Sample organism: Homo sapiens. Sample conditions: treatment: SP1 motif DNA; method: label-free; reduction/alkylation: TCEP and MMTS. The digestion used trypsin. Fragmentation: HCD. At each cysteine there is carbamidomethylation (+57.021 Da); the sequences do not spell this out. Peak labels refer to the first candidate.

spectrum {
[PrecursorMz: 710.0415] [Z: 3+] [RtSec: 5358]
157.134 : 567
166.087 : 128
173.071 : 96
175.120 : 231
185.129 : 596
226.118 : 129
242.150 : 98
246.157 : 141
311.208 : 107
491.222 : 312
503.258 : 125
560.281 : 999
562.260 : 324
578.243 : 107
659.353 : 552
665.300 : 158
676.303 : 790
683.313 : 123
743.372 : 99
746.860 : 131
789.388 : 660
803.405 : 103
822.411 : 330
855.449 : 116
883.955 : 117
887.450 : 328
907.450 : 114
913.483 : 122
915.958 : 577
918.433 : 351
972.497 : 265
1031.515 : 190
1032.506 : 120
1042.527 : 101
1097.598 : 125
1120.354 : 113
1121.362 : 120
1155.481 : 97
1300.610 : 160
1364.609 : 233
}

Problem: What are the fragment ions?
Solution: 175.120 = y1, 491.222 = y4, 562.260 = y5, 676.303 = y6, 789.388 = y7, 918.433 = y8, 1031.515 = y9, 1364.609 = y12, 746.860 = y13 2+, 803.405 = y14 2+, 887.450 = y16 2+, 915.958 = y17 2+, 972.497 = y18 2+, 185.129 = b2, 1097.598 = b11, 1300.610 = y12-CH4SO, 855.449 = y16-CH4SO 2+, 883.955 = y17-CH4SO 2+, 907.450 = y17-NH3 2+, 157.134 = a2, 226.118 = int GPA, 503.258 = int M[+15.9949]LEL

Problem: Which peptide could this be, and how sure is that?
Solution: ALLGPALKDAM[+15.9949]LELNASNDR
ID confidence: 0.99

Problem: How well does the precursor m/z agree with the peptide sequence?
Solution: A theoretical m/z of 710.0404 puts the error at +1.5 ppm.